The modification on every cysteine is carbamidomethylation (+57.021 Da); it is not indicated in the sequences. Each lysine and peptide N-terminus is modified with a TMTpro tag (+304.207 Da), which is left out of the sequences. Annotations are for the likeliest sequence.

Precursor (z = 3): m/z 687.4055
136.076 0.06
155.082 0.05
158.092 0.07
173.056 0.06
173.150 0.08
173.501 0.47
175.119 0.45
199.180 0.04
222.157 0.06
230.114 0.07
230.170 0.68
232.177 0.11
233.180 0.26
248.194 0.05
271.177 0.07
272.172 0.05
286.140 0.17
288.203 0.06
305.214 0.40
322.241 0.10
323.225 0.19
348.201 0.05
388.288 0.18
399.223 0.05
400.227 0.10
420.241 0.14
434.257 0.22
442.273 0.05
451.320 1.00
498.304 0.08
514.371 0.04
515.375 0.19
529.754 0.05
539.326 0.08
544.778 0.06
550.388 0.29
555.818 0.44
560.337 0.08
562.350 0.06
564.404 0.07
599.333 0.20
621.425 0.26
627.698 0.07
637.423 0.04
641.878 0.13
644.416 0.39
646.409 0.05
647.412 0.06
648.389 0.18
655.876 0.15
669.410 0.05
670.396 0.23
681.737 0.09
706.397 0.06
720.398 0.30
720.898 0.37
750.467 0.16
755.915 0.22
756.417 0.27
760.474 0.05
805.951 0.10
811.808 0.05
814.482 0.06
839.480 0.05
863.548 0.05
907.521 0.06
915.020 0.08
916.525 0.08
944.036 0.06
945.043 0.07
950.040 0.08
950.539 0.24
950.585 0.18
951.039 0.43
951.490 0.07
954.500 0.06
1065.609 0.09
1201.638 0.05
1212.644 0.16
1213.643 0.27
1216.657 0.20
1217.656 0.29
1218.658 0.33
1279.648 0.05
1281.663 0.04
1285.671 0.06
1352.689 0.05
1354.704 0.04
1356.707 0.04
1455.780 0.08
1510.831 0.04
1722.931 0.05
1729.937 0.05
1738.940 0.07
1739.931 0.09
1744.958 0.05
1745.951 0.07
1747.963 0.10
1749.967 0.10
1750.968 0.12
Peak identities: 305.21 tag ion, 434.26 b1, 451.32 y1, 498.30 b3²⁺, 550.39 y2, 555.82 b4²⁺, 599.33 b5²⁺, 621.43 y3, 655.88 b6²⁺, 681.74 p-NH3³⁺, 720.40 b7²⁺, 720.90 b7²⁺ M+1, 750.47 y4, 755.92 b8²⁺, 756.42 b8²⁺ M+1, 863.55 y5, 950.59 y6, 1065.61 y7, 1510.83 b8
Call: EKEDSLEAVK, probability 99%
PTMs: only the fixed ones; Calculated monoisotopic mass: 2059.1983 Da; Precursor mass error: -1.7 ppm; Backbone bonds with an ion: 8 of 9; Precursor neutral mass: 2059.195 Da; Residues whose order the peaks leave open: K2-E3

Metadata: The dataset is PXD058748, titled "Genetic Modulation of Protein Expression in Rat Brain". Derived from Rattus norvegicus. Sample details: material: whole brain. Proteolysis was carried out with trypsin. The spectra come from Orbitrap Fusion, and fragmentation was by HCD.